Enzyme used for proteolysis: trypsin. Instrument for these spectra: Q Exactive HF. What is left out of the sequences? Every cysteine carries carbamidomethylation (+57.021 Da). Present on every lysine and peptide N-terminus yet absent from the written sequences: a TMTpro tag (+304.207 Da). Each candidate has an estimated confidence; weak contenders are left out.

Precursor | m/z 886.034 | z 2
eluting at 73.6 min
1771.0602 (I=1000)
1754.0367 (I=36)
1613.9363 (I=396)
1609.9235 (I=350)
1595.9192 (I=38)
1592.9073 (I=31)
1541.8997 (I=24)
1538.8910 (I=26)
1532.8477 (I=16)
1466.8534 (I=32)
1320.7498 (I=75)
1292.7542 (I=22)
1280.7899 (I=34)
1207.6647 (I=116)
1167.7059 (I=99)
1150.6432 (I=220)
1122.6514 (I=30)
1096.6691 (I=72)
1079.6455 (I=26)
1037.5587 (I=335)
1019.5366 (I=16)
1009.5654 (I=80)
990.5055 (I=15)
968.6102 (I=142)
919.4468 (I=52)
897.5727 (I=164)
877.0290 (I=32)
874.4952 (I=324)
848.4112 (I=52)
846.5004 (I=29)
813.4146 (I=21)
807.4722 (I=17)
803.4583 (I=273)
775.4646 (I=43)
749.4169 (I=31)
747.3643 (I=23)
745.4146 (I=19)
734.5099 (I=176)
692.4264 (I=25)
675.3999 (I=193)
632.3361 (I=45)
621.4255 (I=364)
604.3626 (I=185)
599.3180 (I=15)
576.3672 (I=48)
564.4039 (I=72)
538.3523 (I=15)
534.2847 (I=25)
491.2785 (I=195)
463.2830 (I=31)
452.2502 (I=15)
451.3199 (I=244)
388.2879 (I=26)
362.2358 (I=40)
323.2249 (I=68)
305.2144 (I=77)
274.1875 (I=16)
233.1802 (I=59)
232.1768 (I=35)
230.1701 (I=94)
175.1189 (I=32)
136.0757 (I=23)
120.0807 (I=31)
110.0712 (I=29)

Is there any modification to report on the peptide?
None to report.

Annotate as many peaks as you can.
451.32 y1 +K | 564.40 y2 +L | 621.43 y3 +G | 734.51 y4 +I | 897.57 y5 +Y | 968.61 y6 +A | 1096.67 y7 +Q | 1167.71 y8 +A | 1280.79 y9 +I | 362.24 b1 +G | 491.28 b2 +E | 604.36 b3 +I | 675.40 b4 +A | 803.46 b5 +Q | 874.50 b6 +A | 1037.56 b7 +Y | 1150.64 b8 +I | 1207.66 b9 +G | 1320.75 b10 +L | 1079.65 y7-NH3 | 463.28 a2 | 576.37 a3 | 775.46 a5 | 846.50 a6 | 1009.57 a7 | 1122.65 a8 | 1292.75 a10 | 877.03 prec-H2O²⁺ | 1771.06 prec | 136.08 immonium Y | 305.21 tag ion

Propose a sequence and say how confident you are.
{"GEIAQAYIGLK": "near certain, 99%"}

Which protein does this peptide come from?
Unconventional myosin-Va (Myo5a, Q9QYF3), residues 1306 to 1316.

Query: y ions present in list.
y1, y2, y3, y4, y5, y6, y7, y8 and y9.

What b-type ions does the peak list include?
b1, b2, b3, b4, b5, b6, b7, b8, b9 and b10.

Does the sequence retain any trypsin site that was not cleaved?
No missed sites.